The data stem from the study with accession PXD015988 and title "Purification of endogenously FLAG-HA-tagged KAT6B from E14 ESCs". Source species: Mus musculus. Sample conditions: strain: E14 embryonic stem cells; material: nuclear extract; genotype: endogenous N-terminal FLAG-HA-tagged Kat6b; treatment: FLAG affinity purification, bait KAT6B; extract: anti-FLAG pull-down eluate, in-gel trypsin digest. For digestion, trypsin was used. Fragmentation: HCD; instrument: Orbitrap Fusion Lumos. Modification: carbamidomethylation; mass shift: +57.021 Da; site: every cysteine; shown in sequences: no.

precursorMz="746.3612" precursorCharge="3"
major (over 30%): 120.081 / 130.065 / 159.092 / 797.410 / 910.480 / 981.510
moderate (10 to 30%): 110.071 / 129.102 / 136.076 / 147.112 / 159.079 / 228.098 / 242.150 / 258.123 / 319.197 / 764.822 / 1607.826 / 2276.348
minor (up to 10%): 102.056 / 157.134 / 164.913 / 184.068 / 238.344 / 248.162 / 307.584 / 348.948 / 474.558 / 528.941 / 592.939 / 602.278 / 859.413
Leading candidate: GTSTYDGFGLAWAISDYIATK (high, 90%)
Elemental formula: C103H149N23O33; Calculated monoisotopic mass: 2236.0688 Da; Precursor mass error: -3.1 ppm; Matched intensity: 67%; Backbone bonds with an ion: 7 of 20; Protein match: DNA mismatch repair protein Msh2 (Msh2, P43247); Position in protein: 753-773; Precursor neutral mass: 2236.062 Da
Peak identities: {"y1": 147.112, "y2": 248.162, "y3": 319.197, "y7": 797.410, "y8": 910.480, "y9": 981.510, "b2": 159.079, "y1-H2O": 129.102, "b3-H2O": 228.098, "int. GLA": 242.150, "int. AW": 258.123, "immonium F": 120.081, "immonium Y": 136.076, "immonium W": 159.092}